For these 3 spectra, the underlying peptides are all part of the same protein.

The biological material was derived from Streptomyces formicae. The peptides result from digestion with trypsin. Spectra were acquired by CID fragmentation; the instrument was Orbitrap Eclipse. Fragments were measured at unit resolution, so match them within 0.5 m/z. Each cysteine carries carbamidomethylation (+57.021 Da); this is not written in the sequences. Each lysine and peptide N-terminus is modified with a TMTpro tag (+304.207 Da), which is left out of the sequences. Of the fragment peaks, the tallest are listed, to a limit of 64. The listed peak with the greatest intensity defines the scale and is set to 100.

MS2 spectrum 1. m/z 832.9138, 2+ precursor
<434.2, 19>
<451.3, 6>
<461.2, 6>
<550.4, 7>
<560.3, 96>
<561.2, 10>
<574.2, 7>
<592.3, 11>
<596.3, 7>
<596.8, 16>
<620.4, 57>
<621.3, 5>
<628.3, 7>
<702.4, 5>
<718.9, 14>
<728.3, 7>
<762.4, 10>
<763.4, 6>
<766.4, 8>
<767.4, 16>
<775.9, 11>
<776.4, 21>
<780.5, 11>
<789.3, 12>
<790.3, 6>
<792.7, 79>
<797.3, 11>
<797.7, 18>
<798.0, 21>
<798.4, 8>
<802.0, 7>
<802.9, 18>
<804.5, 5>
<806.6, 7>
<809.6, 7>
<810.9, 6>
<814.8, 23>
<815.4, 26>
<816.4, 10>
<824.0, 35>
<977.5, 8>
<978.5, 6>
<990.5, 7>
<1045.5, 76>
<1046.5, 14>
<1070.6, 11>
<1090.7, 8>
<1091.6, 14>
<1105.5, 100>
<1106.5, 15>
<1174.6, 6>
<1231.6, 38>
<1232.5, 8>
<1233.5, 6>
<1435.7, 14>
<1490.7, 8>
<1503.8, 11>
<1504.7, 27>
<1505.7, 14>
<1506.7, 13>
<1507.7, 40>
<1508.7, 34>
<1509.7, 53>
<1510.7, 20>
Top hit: EGEPSWDGASLGR (prob. 0.99)
Ions assigned: 434.2 is b1, 560.3 is y6, 561.2 is y6 isotope, 592.3 is a3, 620.4 is b3, 621.3 is b3 isotope, 776.4 is a5, 804.5 is b5, 824.0 is prec-H2O^2+, 990.5 is b6, 1045.5 is y10, 1046.5 is y10 isotope, 1105.5 is b7, 1106.5 is b7 isotope, 1174.6 is y11, 1231.6 is y12, 1232.5 is y12 isotope, 1233.5 is b9, 1490.7 is b12

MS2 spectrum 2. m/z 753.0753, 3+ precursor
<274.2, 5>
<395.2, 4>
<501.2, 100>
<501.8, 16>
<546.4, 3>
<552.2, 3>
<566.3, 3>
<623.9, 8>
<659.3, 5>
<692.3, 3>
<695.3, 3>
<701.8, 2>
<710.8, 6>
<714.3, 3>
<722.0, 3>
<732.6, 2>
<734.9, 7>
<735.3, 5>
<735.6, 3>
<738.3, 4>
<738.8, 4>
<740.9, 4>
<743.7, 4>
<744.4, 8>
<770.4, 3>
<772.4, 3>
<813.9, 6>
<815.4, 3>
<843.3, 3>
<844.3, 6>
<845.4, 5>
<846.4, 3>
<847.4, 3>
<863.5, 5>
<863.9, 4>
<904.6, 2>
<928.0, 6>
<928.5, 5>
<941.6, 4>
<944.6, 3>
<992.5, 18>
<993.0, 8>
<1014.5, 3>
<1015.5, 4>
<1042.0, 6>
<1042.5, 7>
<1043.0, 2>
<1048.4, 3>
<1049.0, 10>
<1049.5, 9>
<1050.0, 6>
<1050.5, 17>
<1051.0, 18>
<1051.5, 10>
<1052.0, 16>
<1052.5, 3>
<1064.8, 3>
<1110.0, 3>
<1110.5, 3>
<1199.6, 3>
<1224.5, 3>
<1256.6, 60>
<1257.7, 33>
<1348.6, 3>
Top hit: AAVSRPDGPSAEALVEEVR (prob. 0.99)
Ions assigned: 274.2 is y2, 501.2 is b7^2+, 546.4 is b3, 722.0 is b12^2+, 734.9 is y14^2+, 744.4 is y6, 772.4 is b5-NH3, 815.4 is y7, 863.5 is b15^2+, 928.0 is b16^2+, 941.6 is y18^2+, 944.6 is y8, 992.5 is b17^2+, 1015.5 is y9, 1199.6 is y11, 1256.6 is y12, 1257.7 is y12 isotope

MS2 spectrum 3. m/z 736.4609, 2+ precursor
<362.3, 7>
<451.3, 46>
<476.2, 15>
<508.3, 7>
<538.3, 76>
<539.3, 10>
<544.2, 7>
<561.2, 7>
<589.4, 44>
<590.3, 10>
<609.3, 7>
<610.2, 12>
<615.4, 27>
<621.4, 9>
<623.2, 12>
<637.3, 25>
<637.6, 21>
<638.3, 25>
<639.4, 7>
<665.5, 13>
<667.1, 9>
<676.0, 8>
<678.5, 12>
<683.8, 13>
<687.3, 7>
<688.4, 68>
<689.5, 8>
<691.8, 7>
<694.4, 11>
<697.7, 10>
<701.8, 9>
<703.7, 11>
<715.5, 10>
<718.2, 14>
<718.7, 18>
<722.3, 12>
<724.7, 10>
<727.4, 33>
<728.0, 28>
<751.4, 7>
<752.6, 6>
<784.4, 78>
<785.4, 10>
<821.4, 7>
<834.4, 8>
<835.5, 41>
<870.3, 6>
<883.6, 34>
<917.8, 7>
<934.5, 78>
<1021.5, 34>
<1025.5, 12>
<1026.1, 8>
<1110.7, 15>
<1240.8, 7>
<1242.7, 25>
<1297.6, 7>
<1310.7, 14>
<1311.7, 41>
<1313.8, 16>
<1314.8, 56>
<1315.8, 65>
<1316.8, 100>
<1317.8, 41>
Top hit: GNLVFVSK (prob. 0.99)
Ions assigned: 362.3 is b1, 451.3 is y1, 476.2 is b2, 538.3 is y2, 539.3 is y2 isotope, 561.2 is a3, 589.4 is b3, 590.3 is b3 isotope, 688.4 is b4, 689.5 is b4 isotope, 727.4 is prec-H2O^2+, 784.4 is y4, 785.4 is y4 isotope, 835.5 is b5, 883.6 is y5, 934.5 is b6, 1021.5 is b7, 1110.7 is y7

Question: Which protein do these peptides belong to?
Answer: L-cysteine:1D-myo-inositol 2-amino-2-deoxy-alpha-D-glucopyranoside ligase (mshC, A0A291Q4Y0).

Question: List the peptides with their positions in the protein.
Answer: EGEPSWDGASLGR (207-219), GNLVFVSK (292-299), AAVSRPDGPSAEALVEEVR (342-360).

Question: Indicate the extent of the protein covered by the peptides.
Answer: Covered residues: 40/409 (10%).